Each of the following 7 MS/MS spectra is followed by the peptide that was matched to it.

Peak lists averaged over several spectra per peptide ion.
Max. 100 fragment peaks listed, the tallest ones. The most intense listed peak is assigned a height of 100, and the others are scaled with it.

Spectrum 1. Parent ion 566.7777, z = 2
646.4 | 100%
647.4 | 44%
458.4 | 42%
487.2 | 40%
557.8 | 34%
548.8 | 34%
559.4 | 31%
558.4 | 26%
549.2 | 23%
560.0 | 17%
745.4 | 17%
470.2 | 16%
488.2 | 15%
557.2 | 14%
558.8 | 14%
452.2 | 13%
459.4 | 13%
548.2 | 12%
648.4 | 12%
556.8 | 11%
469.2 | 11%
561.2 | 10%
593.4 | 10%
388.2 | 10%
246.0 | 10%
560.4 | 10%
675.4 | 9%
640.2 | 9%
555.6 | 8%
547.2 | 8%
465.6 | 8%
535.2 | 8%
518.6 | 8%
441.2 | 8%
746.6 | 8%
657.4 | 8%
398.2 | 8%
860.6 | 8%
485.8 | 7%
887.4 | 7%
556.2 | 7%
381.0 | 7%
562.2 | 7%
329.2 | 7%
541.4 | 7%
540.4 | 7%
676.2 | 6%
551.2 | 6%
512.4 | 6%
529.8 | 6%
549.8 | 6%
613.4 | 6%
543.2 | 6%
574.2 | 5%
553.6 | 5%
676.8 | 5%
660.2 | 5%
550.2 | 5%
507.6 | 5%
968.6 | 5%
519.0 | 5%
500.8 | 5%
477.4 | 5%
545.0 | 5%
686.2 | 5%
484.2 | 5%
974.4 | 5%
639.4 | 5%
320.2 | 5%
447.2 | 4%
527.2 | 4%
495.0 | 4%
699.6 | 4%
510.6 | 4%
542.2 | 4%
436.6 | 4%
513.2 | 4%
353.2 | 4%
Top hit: ASNDVSTPDVK (0.99)
Cleavages seen: 6 of 10
Fragment annotation: y(2) = 246.0, y(4) = 458.4, y(5) = 559.4, y(6) = 646.4, y(7) = 745.4, y(8) = 860.6, b(4) = 388.2, b(5) = 487.2, b(6) = 574.2, b(7) = 675.4, b(9) = 887.4, y(5)-H2O = 541.4, b(5)-H2O = 469.2, b(5)-NH3 = 470.2, b(6)-H2O = 556.2, b(6)-NH3 = 557.2, b(7)-H2O = 657.4, b(10)-H2O = 968.6, prec-H2O^2 = 557.8, y(4) isotope = 459.4, b(5) isotope = 488.2, y(6) isotope = 647.4, y(7) isotope = 746.6

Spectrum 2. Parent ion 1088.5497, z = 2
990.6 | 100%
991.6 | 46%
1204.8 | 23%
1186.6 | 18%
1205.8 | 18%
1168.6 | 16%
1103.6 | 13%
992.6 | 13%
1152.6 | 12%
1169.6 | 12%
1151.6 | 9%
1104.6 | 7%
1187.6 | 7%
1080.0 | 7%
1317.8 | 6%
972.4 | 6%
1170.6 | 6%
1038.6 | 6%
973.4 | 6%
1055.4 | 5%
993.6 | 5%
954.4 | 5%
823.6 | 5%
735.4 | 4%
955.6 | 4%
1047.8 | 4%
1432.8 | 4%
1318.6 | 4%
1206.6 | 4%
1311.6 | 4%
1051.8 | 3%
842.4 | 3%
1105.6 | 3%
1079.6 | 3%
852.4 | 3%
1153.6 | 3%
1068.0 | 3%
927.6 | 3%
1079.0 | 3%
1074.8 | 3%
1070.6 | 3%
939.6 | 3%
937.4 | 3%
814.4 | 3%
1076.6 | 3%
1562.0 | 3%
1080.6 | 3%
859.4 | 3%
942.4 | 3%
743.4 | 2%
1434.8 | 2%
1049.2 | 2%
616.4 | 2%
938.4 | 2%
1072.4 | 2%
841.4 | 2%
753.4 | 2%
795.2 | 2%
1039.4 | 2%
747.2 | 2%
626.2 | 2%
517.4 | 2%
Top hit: IWSNDQDITLPASFAEAGLK (0.90)
Cleavages seen: 8 of 19
Fragment annotation: y(5) = 517.4, y(7) = 735.4, y(10) = 990.6, y(11) = 1103.6, y(12) = 1204.8, y(13) = 1317.8, y(14) = 1432.8, b(5) = 616.4, b(7) = 859.4, b(8) = 972.4, b(10) = 1186.6, b(7)-H2O = 841.4, b(7)-NH3 = 842.4, b(8)-H2O = 954.4, b(10)-H2O = 1168.6, prec-H2O^2 = 1079.6, y(10) isotope = 991.6, y(11) isotope = 1104.6, y(12) isotope = 1205.8

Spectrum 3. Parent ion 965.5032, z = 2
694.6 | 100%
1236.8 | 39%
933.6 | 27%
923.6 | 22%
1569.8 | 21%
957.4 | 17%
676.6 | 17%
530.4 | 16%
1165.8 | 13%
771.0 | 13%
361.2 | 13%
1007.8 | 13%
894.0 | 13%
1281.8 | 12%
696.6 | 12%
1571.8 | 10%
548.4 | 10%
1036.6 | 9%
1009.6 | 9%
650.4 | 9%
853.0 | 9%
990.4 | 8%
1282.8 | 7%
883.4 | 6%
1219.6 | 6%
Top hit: ILYLM[+15.9949]DEINDPHVTIK (0.90)
Cleavages seen: 7 of 15
Fragment annotation: y(3) = 361.2, y(6) = 694.6, y(8) = 923.6, y(9) = 1036.6, y(10) = 1165.8, y(13)^2 = 771.0, b(5) = 650.4, b(8) = 1007.8, b(10) = 1236.8, b(13) = 1569.8, y(6)-H2O = 676.6, b(10)-NH3 = 1219.6, b(15)-H2O^2 = 883.4, prec-NH3^2 = 957.4

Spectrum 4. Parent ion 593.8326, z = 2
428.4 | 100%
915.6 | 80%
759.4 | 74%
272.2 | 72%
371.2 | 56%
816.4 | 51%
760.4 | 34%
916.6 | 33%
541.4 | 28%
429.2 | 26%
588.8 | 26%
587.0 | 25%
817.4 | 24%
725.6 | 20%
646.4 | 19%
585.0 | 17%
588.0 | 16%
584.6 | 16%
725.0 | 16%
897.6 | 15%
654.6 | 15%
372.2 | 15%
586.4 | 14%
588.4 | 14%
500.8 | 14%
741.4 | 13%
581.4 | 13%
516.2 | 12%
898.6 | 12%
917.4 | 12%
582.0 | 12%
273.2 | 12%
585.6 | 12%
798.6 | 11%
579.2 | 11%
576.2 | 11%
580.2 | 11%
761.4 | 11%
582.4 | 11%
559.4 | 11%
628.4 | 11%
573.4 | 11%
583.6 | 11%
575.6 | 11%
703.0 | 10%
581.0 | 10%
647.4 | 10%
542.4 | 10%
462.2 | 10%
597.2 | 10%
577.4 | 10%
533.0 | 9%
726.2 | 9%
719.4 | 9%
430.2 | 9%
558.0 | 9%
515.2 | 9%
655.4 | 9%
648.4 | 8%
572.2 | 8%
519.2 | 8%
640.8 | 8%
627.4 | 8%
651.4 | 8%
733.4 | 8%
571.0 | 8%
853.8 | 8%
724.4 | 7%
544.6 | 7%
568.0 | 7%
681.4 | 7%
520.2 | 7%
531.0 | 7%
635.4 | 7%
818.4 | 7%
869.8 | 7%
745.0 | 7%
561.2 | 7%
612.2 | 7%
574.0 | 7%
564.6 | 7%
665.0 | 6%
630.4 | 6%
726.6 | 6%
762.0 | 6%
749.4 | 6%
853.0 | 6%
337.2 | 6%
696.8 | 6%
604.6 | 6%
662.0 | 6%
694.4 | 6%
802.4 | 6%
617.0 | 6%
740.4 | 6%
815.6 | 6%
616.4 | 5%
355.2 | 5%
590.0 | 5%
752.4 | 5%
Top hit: ADFGAALLGVPR (0.99)
Cleavages seen: 6 of 11
Fragment annotation: y(2) = 272.2, y(3) = 371.2, y(4) = 428.4, y(5) = 541.4, y(6) = 654.6, y(7) = 725.6, b(5) = 462.2, b(7) = 646.4, b(8) = 759.4, b(9) = 816.4, b(10) = 915.6, b(6)-H2O = 515.2, b(7)-H2O = 628.4, b(8)-H2O = 741.4, b(10)-H2O = 897.6, prec-H2O^2 = 585.0, y(3) isotope = 372.2, y(4) isotope = 429.2, y(5) isotope = 542.4, b(7) isotope = 647.4, b(8) isotope = 760.4, b(9) isotope = 817.4, b(10) isotope = 916.6

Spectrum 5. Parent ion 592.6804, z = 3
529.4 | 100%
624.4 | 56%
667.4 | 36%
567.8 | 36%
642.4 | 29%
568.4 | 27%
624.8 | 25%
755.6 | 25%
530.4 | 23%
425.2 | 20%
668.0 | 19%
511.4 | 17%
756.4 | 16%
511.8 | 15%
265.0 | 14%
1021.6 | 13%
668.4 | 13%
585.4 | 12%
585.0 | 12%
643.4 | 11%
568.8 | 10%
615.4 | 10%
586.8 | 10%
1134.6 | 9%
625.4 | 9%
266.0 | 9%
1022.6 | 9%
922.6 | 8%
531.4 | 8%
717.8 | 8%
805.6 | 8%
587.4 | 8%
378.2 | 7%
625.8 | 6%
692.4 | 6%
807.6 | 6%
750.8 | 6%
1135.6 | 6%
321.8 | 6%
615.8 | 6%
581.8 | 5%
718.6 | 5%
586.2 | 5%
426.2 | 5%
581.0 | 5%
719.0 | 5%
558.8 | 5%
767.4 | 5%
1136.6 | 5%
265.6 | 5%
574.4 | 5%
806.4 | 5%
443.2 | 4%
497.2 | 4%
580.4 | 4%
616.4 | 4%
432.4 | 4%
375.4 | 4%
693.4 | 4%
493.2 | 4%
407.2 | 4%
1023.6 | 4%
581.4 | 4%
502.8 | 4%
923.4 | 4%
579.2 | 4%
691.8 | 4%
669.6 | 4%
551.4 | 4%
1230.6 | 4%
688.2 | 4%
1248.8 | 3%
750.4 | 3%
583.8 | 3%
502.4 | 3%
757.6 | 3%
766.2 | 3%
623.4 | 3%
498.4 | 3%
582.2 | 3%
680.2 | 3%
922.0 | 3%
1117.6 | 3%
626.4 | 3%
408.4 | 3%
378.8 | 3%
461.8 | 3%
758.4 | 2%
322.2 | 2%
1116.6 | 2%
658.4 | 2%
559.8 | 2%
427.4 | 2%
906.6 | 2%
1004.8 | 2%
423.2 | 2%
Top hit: ELVTPPLDGVILPGVTR (0.99)
Cleavages seen: 8 of 16
Fragment annotation: y(3) = 375.4, y(4) = 432.4, y(5) = 529.4, y(6) = 642.4, y(7) = 755.6, y(13)^2 = 667.4, b(4) = 443.2, b(7) = 750.4, b(9) = 922.6, b(10) = 1021.6, b(11) = 1134.6, b(11)^2 = 567.8, b(12)^2 = 624.4, b(4)-H2O = 425.2, b(12)-H2O^2 = 615.4, b(10)^2 or y(5)-H2O = 511.4, prec-H2O^3 = 586.8, b(4)-H2O isotope = 426.2, y(5) isotope = 530.4, y(6) isotope = 643.4, y(7) isotope = 756.4, b(9) isotope = 923.4, b(10) isotope = 1022.6, b(11) isotope = 1135.6

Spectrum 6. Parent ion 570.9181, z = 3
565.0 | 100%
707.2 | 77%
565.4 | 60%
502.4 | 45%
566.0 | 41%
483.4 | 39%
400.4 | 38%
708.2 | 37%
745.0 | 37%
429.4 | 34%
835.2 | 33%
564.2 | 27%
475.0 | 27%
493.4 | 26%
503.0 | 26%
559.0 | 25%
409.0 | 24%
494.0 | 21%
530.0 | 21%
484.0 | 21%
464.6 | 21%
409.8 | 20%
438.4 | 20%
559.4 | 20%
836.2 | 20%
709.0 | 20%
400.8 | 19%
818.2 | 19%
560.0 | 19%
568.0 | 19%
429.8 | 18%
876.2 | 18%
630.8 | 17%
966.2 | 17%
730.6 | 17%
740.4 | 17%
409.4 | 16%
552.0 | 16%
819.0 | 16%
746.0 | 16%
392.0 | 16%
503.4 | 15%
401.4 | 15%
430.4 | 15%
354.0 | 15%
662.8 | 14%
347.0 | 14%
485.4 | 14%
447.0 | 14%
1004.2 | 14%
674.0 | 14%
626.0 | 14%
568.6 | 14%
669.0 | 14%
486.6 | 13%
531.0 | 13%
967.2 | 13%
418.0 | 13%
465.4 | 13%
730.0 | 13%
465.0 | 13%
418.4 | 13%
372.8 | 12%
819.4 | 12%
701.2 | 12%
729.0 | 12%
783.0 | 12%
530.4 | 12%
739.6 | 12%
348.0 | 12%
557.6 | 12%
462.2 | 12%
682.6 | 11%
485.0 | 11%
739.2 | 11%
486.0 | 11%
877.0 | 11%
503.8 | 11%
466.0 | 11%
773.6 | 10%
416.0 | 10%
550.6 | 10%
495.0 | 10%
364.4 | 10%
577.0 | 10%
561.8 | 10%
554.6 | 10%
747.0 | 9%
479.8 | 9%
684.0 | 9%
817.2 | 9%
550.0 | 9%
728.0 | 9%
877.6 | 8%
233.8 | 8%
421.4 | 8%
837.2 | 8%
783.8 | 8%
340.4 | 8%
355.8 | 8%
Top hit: FSHGQGMMQMNDLSK (0.99)
Cleavages seen: 5 of 14
Fragment annotation: y(3) = 347.0, y(4) = 462.2, y(6) = 707.2, y(7) = 835.2, y(8) = 966.2, y(8)^2 = 483.4, b(7) = 745.0, b(8) = 876.2, b(9) = 1004.2, b(9)^2 = 502.4, b(12)^2 = 682.6, b(3)-H2O or y(6)^2 = 354.0, b(13)^2 or y(13)^2 = 739.2, prec-H2O^3 = 565.0, y(6) isotope = 708.2, b(7) isotope = 746.0, y(7) isotope = 836.2, y(8) isotope = 967.2

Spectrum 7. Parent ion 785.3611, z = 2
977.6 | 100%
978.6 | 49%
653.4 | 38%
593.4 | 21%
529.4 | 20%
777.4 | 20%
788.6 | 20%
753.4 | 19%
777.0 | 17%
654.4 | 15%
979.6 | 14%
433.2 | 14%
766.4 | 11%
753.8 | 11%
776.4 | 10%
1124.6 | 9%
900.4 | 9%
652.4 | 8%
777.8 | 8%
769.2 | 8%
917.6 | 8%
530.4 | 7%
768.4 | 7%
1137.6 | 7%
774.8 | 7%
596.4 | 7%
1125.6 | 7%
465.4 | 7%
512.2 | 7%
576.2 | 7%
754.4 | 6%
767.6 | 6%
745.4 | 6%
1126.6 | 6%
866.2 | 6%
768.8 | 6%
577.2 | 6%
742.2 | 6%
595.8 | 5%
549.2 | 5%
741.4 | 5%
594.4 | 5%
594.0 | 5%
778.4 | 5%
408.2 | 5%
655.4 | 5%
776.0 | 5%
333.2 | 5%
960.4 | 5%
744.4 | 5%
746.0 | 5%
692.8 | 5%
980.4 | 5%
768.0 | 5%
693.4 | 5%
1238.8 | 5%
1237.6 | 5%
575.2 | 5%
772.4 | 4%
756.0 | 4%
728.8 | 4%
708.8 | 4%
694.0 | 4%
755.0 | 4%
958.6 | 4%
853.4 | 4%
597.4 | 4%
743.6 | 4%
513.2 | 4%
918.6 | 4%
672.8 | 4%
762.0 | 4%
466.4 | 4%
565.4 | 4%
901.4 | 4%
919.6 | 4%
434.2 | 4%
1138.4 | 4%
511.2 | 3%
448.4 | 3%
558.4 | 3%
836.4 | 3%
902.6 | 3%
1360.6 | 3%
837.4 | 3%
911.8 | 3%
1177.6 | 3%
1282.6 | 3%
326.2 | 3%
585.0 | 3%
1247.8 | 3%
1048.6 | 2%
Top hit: GQM[+15.9949]LM[+15.9949]PNIGYGSNR (0.99)
Cleavages seen: 7 of 13
Fragment annotation: y(4) = 433.2, y(5) = 596.4, y(6) = 653.4, y(7) = 766.4, y(9) = 977.6, y(10) = 1124.6, y(11) = 1237.6, b(3) = 333.2, b(5) = 593.4, b(8) = 917.6, b(10) = 1137.6, b(8)-NH3 = 900.4, b(11)-NH3 = 1177.6, a(5) = 565.4, prec-H2O^2 = 776.4, y(4) isotope = 434.2, y(6) isotope = 654.4, y(7) isotope = 767.6, b(8)-NH3 isotope = 901.4, b(8) isotope = 918.6, y(9) isotope = 978.6, y(10) isotope = 1125.6, b(10) isotope = 1138.4

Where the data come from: This sample is of Danio rerio origin. Fragmentation | CID. The fragment scans are low resolution (about ±0.5 m/z).